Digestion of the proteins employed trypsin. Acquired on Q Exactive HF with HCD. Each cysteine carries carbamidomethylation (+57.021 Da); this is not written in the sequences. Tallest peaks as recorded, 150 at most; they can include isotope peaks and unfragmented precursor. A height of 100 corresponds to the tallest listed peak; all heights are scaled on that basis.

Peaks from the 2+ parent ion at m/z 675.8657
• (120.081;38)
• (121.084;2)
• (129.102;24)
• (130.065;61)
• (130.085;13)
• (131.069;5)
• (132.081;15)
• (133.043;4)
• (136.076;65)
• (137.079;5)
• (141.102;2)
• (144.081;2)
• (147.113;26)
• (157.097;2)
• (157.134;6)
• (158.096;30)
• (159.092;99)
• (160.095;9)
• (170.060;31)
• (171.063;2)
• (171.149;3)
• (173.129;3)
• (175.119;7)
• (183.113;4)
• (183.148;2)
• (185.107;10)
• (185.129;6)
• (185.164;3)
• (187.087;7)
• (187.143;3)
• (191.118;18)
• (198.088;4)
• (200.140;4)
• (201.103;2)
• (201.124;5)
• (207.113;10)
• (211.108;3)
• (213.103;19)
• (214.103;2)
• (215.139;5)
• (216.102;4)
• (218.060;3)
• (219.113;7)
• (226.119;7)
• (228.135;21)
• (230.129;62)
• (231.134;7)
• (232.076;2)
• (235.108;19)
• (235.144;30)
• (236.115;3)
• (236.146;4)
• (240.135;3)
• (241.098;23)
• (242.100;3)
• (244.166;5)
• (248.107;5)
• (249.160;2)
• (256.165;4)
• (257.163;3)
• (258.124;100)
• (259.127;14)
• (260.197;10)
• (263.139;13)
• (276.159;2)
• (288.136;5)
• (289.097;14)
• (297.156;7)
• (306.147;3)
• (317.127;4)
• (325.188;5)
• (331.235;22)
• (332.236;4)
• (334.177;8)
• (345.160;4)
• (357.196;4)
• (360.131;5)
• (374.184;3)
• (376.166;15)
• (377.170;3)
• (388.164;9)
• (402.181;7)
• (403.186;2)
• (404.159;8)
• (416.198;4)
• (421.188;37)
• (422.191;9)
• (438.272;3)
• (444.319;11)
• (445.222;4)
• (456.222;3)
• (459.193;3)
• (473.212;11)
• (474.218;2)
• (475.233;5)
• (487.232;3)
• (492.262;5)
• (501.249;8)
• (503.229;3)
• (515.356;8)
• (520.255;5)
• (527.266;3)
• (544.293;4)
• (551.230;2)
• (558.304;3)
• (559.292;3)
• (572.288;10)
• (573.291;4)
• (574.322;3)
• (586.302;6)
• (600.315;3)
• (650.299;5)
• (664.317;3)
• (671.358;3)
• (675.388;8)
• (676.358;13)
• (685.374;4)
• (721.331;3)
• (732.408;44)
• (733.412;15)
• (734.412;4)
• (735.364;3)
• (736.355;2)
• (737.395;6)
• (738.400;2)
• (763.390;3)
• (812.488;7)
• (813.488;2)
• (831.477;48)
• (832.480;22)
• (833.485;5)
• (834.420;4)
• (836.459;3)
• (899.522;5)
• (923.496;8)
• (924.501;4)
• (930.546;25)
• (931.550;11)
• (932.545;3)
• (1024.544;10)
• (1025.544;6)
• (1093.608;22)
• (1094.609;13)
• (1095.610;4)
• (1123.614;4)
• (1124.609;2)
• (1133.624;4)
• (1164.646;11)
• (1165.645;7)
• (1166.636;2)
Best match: WAYVVGCAIALK 99%
PTMs: only the fixed ones
Share of listed intensity explained: 59%
Bonds covered: 10 of 11
Neutral mass: 1349.717 Da
Order not shown by the fragments: G6-C7
Ions assigned: 147.11 y_1+ +K, 260.20 y_2+ +L, 331.24 y_3+ +A, 444.32 y_4+ +I, 515.36 y_5+ +A, 732.41 y_7+ +GC, 831.48 y_8+ +V, 930.55 y_9+ +V, 1093.61 y_10+ +Y, 1164.65 y_11+ +A, 258.12 b_2+ +WA, 421.19 b_3+ +Y, 520.26 b_4+ +V, 129.10 y_1-H2O+, 130.09 y_1-NH3+, 230.13 a_2+, 492.26 a_4+, 157.10 int. VG, 157.13 int. AI-CO, 185.13 int. AI, 207.11 int. AY-CO, 218.06 int. GC, 232.08 int. CA, 235.11 int. AY, 235.14 int. YV-CO, 256.17 int. VVG, 263.14 int. YV, 289.10 int. GCA, 317.13 int. VGC, 334.18 int. AYV, 345.16 int. CAI, 388.16 int. VGCA, 402.18 int. GCAI, 416.20 int. VVGC, 133.04 imm. C(cam), 136.08 imm. Y, 159.09 imm. W, 137.08 imm. Y isotope, 160.10 imm. W isotope, 231.13 a_2+ isotope, 236.15 int. YV-CO isotope, 259.13 b_2+ isotope, 332.24 y_3+ isotope, 403.19 int. GCAI isotope, 422.19 b_3+ isotope, 733.41 y_7+ isotope, 734.41 y_7+ 2nd isotope, 832.48 y_8+ isotope, 833.49 y_8+ 2nd isotope, 931.55 y_9+ isotope, 1094.61 y_10+ isotope, 1095.61 y_10+ 2nd isotope, 1165.65 y_11+ isotope